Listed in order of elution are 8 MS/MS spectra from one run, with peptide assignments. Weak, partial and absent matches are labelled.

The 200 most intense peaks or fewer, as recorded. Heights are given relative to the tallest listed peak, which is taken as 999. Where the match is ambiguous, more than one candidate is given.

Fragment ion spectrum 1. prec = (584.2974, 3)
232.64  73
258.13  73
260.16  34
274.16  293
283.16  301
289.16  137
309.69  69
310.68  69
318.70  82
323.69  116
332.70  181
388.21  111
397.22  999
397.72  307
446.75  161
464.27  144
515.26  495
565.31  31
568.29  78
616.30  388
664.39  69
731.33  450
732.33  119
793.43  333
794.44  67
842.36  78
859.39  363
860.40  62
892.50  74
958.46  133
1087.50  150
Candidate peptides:
1) RIGHTVEVQDTPENR (confidence 0.99)
Bond coverage: 9 of 14
Protein: Large ribosomal subunit protein uL30 (rpmD, Q88QL7)
Observed mass: 1749.870 Da
Residues whose order the peaks leave open: R1-H4, P12-E13, N14-R15
Peak assignments: 232.64 -> b4++, 258.13 -> y4++, 274.16 -> b5-H2O++, 283.16 -> b5++, 289.16 -> y2, 323.69 -> b6-H2O++, 332.70 -> b6++, 388.21 -> b7-H2O++, 397.22 -> b7++, 397.72 -> b7++ M+1, 446.75 -> b8++, 464.27 -> b4, 515.26 -> y4, 565.31 -> b5, 568.29 -> b10++, 616.30 -> y5, 664.39 -> b6, 731.33 -> y6, 732.33 -> y6 M+1, 793.43 -> b7, 794.44 -> b7 M+1, 842.36 -> y7-NH3, 859.39 -> y7, 860.40 -> y7 M+1, 892.50 -> b8, 958.46 -> y8, 1087.50 -> y9

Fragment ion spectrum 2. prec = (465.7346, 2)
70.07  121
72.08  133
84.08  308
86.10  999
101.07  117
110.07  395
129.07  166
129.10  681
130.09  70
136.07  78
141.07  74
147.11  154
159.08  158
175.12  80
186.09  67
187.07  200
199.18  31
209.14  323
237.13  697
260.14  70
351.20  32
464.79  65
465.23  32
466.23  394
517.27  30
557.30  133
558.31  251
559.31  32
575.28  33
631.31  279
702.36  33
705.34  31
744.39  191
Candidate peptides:
1) GELNDNLR (confidence 0.98)
Bond coverage: 4 of 7
Protein: Histidinol-phosphate aminotransferase (hisC, Q88P86)
Observed mass: 929.455 Da
Residues whose order the peaks leave open: G1-E2, D5-L7
Peak assignments: 86.10 -> immonium L/I, 159.08 -> a2, 175.12 -> y1, 187.07 -> b2, 517.27 -> y4, 631.31 -> y5, 744.39 -> y6

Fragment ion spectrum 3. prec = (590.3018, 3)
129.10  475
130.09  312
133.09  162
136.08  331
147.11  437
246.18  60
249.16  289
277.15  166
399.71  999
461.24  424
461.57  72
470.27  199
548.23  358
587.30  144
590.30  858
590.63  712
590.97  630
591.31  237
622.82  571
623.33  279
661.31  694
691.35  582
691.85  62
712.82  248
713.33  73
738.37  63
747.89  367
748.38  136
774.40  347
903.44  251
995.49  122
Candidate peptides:
1) RMMELIEKDYDVVK (confidence 0.99)
Bond coverage: 8 of 13
Protein: Threonine--tRNA ligase (thrS, Q88K27)
Observed mass: 1767.884 Da
Residues whose order the peaks leave open: R1-E4, D9-D11
Peak assignments: 129.10 -> y1-H2O, 130.09 -> y1-NH3, 136.08 -> immonium Y, 147.11 -> y1, 246.18 -> y2, 548.23 -> b4, 590.30 -> p+++, 590.63 -> p+++ M+1, 590.97 -> p+++ M+2, 591.31 -> p+++ M+3, 661.31 -> b5, 712.82 -> b11++, 713.33 -> b11++ M+1, 738.37 -> y6, 774.40 -> b6, 903.44 -> b7, 995.49 -> y8

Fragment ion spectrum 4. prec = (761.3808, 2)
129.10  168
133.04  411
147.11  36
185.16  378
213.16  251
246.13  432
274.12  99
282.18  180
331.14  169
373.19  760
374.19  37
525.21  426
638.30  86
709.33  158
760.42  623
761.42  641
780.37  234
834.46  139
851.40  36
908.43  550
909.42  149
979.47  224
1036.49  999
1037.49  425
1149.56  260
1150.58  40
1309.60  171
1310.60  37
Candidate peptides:
1) IVC[+57.0215]LGAGAAAISC[+57.0215]MK (confidence 0.99)
Bond coverage: 11 of 14
Protein: NADP-dependent malic enzyme (maeB, Q88CU5)
Observed mass: 1520.747 Da
Residues whose order the peaks leave open: I1-V2, S12-M14
Peak assignments: 129.10 -> y1-H2O, 133.04 -> immonium C(cam), 147.11 -> y1, 185.16 -> a2, 213.16 -> b2, 246.13 -> internal-C[+57.0215]L-CO, 274.12 -> internal-C[+57.0215]L, 331.14 -> internal-C[+57.0215]LG, 373.19 -> b3, 374.19 -> b3 M+1, 525.21 -> y4, 638.30 -> y5, 709.33 -> y6, 780.37 -> y7, 851.40 -> y8, 908.43 -> y9, 979.47 -> y10, 1036.49 -> y11, 1037.49 -> y11 M+1, 1149.56 -> y12, 1309.60 -> y13, 1310.60 -> y13 M+1

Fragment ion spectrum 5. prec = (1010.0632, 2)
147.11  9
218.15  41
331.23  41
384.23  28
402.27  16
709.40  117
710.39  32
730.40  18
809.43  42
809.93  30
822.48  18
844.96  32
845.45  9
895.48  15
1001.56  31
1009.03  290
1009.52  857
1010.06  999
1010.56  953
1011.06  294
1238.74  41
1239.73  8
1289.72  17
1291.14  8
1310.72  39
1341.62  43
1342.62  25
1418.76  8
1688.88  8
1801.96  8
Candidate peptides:
1) LNRPLDLPAALDEQAALAK (confidence 0.50)
2) INRPLDLPAALDEQAALAK (confidence 0.50)
Observed mass: 2018.112 Da
Peak assignments for the first candidate: 147.11 -> y1, 218.15 -> y2, 331.23 -> y3, 384.23 -> b3, 402.27 -> y4, 709.40 -> b6, 730.40 -> y7, 809.43 -> b15++, 809.93 -> b15++ M+1, 822.48 -> b7, 844.96 -> b16++, 845.45 -> y8, 1001.56 -> p-NH3++, 1010.06 -> p++, 1010.56 -> p++ M+1, 1011.06 -> p++ M+2, 1289.72 -> b12, 1310.72 -> y13, 1418.76 -> b13, 1688.88 -> b16, 1801.96 -> b17

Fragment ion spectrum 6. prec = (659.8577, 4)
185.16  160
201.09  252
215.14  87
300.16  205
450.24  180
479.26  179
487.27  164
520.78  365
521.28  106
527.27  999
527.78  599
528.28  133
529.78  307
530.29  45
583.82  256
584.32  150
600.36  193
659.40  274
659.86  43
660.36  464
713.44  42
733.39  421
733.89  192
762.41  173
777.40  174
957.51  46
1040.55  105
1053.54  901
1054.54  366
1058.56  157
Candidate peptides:
1) HLHVILEDTIAEVLPGHGLQTSTR (confidence 0.90)
Bond coverage: 10 of 23
Protein: NAD kinase (nadK, Q88LC3)
Observed mass: 2635.402 Da
Residues whose order the peaks leave open: H1-V4, E7-D8, A11-V13, P15-G16, G18-R24
Peak assignments: 201.09 -> internal-AE, 215.14 -> internal-TI, 300.16 -> internal-AEV, 450.24 -> y8++, 479.26 -> b8++, 487.27 -> b4, 520.78 -> b9-H2O++, 521.28 -> b9-H2O++ M+1, 527.27 -> y10++, 527.78 -> y10++ M+1, 528.28 -> y10++ M+2, 529.78 -> b9++, 530.29 -> b9++ M+1, 583.82 -> y11++, 584.32 -> y11++ M+1, 600.36 -> b5, 659.86 -> p++++, 713.44 -> b6, 733.39 -> y14++, 733.89 -> y14++ M+1, 762.41 -> y7, 957.51 -> b8, 1040.55 -> b9-H2O, 1053.54 -> y10, 1054.54 -> y10 M+1, 1058.56 -> b9

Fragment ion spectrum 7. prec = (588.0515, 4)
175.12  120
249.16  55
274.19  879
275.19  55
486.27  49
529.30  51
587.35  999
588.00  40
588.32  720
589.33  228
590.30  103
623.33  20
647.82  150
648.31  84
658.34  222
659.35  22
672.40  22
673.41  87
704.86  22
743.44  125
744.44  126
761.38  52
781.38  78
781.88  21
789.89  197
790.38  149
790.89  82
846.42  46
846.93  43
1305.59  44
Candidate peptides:
1) KADTIELGNLDVWRDFSDVR (confidence 0.90)
Bond coverage: 9 of 19
Protein: Oxidoreductase Rmd (rmd, Q88LX7)
Observed mass: 2348.177 Da
Residues whose order the peaks leave open: K1-I5, N9-L10, V12-D15, F16-D18
Peak assignments: 175.12 -> y1, 274.19 -> y2, 275.19 -> y2 M+1, 529.30 -> b5, 590.30 -> y9++, 623.33 -> y5, 647.82 -> y10++, 658.34 -> b6, 659.35 -> b6 M+1, 761.38 -> y12++, 781.38 -> y13-NH3++, 781.88 -> y13-NH3++ M+1, 789.89 -> y13++, 790.38 -> y13++ M+1, 846.42 -> y14++

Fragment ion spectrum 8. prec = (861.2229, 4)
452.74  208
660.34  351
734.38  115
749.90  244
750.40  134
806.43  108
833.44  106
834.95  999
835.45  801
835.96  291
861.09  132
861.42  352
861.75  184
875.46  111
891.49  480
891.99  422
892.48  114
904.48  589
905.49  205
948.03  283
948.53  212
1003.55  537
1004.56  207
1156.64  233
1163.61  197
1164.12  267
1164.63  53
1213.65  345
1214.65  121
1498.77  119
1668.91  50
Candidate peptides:
1) YTGKGNLVAVISDGTAILGLGDLGPLASKPVMEGK (confidence 0.90)
Bond coverage: 14 of 34
Protein: NADP-dependent malic enzyme (maeB, Q88CU5)
Observed mass: 3440.862 Da
Residues whose order the peaks leave open: Y1-L7, S12-A16, G21-L23, P25-A27, S28-K29, P30-K35
Peak assignments: 452.74 -> b9++, 660.34 -> y6, 734.38 -> b7, 749.90 -> y15++, 750.40 -> y15++ M+1, 806.43 -> y16++, 833.44 -> b8, 834.95 -> y17++, 835.45 -> y17++ M+1, 835.96 -> y17++ M+2, 875.46 -> y8, 891.49 -> y18++, 891.99 -> y18++ M+1, 904.48 -> b9, 905.49 -> b9 M+1, 948.03 -> y19++, 1003.55 -> b10, 1156.64 -> y11, 1163.61 -> y24++, 1164.12 -> y24++ M+1, 1164.63 -> y24++ M+2, 1213.65 -> y12, 1214.65 -> y12 M+1, 1498.77 -> y15, 1668.91 -> y17

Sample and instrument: This sample is of Pseudomonas putida KT2440 origin. Conditions of this sample: strain: PaW85 (KT2440 isogenic); material: whole cells; genotype: rluA deletion; medium: M9 glucose + casamino acids; time: mid-log phase. Proteolysis was carried out with trypsin. Instrument for these spectra: LTQ Orbitrap XL.